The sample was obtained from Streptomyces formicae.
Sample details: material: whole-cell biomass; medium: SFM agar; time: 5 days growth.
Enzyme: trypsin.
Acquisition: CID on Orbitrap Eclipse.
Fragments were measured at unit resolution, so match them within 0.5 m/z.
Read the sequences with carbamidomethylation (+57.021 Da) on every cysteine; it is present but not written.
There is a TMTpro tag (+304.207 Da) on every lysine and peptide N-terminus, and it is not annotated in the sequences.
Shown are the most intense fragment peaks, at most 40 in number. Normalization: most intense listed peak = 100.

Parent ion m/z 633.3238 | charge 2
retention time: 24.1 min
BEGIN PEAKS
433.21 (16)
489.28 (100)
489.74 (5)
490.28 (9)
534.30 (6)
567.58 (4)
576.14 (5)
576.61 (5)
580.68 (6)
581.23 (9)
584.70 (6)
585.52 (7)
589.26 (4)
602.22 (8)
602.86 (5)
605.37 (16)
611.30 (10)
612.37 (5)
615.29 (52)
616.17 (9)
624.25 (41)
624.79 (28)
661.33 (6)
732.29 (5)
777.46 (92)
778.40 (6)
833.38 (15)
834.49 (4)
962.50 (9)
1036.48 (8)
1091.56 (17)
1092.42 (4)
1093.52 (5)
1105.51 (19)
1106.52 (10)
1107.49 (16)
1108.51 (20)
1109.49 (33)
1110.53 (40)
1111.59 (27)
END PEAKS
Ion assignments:
- y_4, 489.28
- y_6, 661.33
- y_7, 732.29
- y_8, 833.38
- b_1, 433.21
- b_2, 534.30
- b_3, 605.37
- b_5, 777.46
- b_6, 834.49
- b_7, 962.50
- b_8, 1091.56
- parent-H2O^2, 624.25
- b_5+i, 778.40
- b_8+i, 1092.42
Candidate peptides:
#1 QTAGDGQER, probability 0.99
Precursor error: -0.1 ppm | Intensity explained: 49% | Backbone bonds with an ion: 7 of 8 | Protein: Putative carboxypeptidase (KY5_7109, A0A291QKS6) | Taxon: Streptomyces formicae | Order not fixed by the main ion series: G4-D5